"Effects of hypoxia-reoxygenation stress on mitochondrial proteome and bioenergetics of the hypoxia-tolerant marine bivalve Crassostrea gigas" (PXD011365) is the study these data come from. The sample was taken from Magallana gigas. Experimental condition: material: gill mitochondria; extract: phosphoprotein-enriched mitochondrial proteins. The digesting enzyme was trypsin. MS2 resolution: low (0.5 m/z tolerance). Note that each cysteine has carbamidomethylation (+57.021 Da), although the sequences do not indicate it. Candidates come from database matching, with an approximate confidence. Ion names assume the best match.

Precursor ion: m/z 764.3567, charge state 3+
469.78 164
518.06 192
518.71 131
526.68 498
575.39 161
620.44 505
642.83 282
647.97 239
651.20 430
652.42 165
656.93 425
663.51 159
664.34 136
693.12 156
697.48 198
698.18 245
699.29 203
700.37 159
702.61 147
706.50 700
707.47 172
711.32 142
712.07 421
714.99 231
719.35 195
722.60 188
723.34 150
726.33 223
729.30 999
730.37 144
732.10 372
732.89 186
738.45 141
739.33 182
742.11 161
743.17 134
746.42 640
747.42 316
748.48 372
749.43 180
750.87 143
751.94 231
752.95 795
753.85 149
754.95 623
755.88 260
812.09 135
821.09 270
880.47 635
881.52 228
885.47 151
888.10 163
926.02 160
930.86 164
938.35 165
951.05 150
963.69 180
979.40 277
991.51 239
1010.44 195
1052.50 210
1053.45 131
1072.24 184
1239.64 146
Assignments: {"y5": 651.20, "y7 +TQ": 880.47, "y8 +V": 979.40, "y10 +PY": 1239.64, "y10^2": 620.44, "y17^2": 1010.44, "b8": 938.35, "b8^2": 469.78, "b9 +N": 1052.50, "b9^2": 526.68, "b10^2 +P": 575.39, "b11^2 +Y": 656.93, "b12^2 +V": 706.50, "b14^2 +TQ": 821.09, "b16^2 +PI": 926.02, "b17^2 +M": 991.51, "y7+i": 881.52, "b9+i": 1053.45}
Leading candidate: RN[Deamidated]GHNENDNPYVTQPIMYK, 0.75 or RNGHN[Deamidated]ENDNPYVTQPIMYK, 0.10 or RNGHNEN[Deamidated]DNPYVTQPIMYK, 0.10
Same sequence; the site is what is uncertain.
Measured neutral mass: 2290.048 Da